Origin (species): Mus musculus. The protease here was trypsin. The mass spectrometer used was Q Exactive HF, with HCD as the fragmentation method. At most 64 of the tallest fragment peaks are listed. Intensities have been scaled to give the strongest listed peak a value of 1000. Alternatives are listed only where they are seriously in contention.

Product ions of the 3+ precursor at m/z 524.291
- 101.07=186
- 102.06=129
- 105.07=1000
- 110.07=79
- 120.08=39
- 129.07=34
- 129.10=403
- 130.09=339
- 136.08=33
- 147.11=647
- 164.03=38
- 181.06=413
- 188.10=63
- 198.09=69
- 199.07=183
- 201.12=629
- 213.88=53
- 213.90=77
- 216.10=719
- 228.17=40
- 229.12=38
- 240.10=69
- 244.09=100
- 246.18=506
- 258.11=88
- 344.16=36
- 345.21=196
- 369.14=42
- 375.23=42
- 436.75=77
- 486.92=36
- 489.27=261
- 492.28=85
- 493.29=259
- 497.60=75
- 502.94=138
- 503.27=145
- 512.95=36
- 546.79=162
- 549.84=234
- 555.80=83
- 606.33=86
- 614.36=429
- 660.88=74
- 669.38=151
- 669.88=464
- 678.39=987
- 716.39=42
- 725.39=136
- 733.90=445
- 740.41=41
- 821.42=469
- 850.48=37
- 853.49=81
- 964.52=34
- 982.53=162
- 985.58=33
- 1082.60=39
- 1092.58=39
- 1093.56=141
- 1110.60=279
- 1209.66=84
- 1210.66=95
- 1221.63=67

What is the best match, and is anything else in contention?
SQQEILRQVNEVK
Reliability: 0.99
Next best: n/a

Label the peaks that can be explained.
imm. Q (101.07) | imm. E (102.06) | y1-H2O (129.10) | y1-NH3 (130.09) | y1 (147.11) | a2 (188.10) | b2-H2O (198.09) | b2-NH3 (199.07) | int(EV-CO) (201.12) | b2 (216.10) | y2-H2O (228.17) | int(EV) (229.12) | int(QE-H2O) (240.10) | int(NE) (244.09) | y2 (246.18) | int(QE) (258.11) | b3 (344.16) | y3 (375.23) | y7(2+) (436.75) | y4 (489.27) | y8(2+) (493.29) | y9(2+) (549.84) | y10(2+) (614.36) | y11-H2O(2+) (669.38) | y11-NH3(2+) (669.88) | y11(2+) (678.39) | y6 (716.39) | y12-NH3(2+) (733.90) | y8 (985.58) | b9 (1082.60)

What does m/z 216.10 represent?
It is b2 at m/z 216.10: the first 2 residues (SQ), charge 1+.

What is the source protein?
Protein ERGIC-53 (Lman1, Q9D0F3), residues 403 to 415.

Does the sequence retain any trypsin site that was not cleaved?
1 in total, after R7.

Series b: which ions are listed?
b2, b3 and b9.